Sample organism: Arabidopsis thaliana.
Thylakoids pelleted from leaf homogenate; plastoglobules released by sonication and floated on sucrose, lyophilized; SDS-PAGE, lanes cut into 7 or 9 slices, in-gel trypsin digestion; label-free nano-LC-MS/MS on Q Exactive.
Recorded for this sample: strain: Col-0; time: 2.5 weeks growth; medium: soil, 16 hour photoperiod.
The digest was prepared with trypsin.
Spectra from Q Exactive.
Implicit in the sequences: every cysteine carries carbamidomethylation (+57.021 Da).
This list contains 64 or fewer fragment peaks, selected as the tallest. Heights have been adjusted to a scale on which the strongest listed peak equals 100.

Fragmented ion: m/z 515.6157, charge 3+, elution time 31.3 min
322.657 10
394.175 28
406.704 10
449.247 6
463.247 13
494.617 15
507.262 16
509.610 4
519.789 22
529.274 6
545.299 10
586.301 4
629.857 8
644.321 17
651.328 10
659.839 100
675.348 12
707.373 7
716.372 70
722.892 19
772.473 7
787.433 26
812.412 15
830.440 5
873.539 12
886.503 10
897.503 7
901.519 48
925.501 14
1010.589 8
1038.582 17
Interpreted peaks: [(394.175, "y(3) +CSK"), (507.262, "y(4) +I"), (644.321, "y(5) +H"), (322.657, "y(5)++"), (586.301, "y(9)++"), (659.839, "y(10)++ +F"), (716.372, "y(11)++ +I"), (772.473, "b(6)"), (901.519, "b(7) +E"), (1038.582, "b(8) +H"), (519.789, "b(8)++"), (651.328, "y(10)-NH3++"), (707.373, "y(11)-H2O++"), (1010.589, "a(8)"), (509.610, "precursor-H2O+++")]
Top hit: LIFRELEHICSK
Est. probability: 99%
Modified residues: only the fixed ones | Elemental formula: C69H113N19O19S | Intensity explained: 66% | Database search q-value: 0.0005 | Residues whose order the peaks leave open: R4-L6, C10-K12